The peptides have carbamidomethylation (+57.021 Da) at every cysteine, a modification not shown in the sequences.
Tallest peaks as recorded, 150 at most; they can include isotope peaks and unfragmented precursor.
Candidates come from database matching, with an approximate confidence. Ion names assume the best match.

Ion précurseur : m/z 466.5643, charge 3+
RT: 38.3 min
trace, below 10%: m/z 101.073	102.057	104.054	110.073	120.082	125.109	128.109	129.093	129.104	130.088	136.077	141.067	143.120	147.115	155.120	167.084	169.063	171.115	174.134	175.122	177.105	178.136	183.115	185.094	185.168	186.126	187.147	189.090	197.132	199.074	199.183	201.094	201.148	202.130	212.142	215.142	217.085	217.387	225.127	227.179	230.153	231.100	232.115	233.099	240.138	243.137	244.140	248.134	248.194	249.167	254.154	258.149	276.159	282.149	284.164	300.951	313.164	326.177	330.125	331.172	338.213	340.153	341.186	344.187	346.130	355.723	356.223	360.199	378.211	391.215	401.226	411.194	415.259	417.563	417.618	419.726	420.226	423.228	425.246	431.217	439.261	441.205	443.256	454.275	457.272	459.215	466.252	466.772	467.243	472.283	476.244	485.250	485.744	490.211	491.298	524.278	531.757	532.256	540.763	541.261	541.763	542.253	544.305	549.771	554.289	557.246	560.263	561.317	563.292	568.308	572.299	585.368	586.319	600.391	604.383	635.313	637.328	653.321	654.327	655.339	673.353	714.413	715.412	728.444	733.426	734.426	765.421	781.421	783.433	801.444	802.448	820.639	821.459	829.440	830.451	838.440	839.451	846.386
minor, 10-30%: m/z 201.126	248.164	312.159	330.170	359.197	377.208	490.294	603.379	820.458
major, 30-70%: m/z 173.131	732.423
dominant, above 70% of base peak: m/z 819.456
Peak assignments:
- y1 +K, 147.115
- y2 +E, 276.159
- y3 +F, 423.228
- y4 +T, 524.278
- y5 +E, 653.321
- y6 +K, 781.421
- y6^2+, 391.215
- y7 +G, 838.440
- y7^2+, 419.726
- y8^2+ +M, 485.250
- y9^2+ +E, 549.771
- y1-H2O, 129.104
- y1-NH3, 130.088
- y2-H2O, 258.149
- y5-H2O, 635.313
- y8-H2O^2+, 476.244
- y9-H2O^2+, 540.763
- b2-H2O, 169.063
- b3-H2O, 282.149
- b4-H2O, 411.194
- a1, 102.057
- imm. M, 104.054
- imm. F, 120.082
- y7^2+ isotope, 420.226
- y9-H2O^2+ isotope, 541.261
- y9-H2O^2+ 2nd isotope, 541.763
- y5 isotope, 654.327
Top candidate: EGLEMGKETFEK
Posterior probability: 90%
Modifications: none | Formula: C60H96N14O22S | Mass error: +11.9 ppm | Cleavages seen: 9 of 11 | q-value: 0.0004 | From protein: Penicillin-binding protein (CKN69_01585, A0A7Z8D0D1) | Location: 492-503 | Neutral mass: 1396.671 Da | Order taken from the database: E1-L3
Another precursor seems to contribute: ISEILETK [z=2] - b2 201.126, y2 248.164, b3 330.170, y3 377.208, b4 443.256, y4 490.294, y5 603.379, y6 732.423, y7 819.456

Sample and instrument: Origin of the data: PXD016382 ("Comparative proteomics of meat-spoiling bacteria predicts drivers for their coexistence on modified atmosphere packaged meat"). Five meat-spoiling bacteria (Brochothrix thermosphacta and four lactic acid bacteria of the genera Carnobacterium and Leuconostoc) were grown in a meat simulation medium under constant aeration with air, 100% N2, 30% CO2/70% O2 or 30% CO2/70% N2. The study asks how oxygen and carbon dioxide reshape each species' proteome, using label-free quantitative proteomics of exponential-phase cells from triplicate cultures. Conditions of this sample: material: bacterial cells; medium: meat simulation medium; time: exponential growth phase. The protease used was trypsin. Fragmentation was carried out by HCD, with Q Exactive HF-X as the instrument.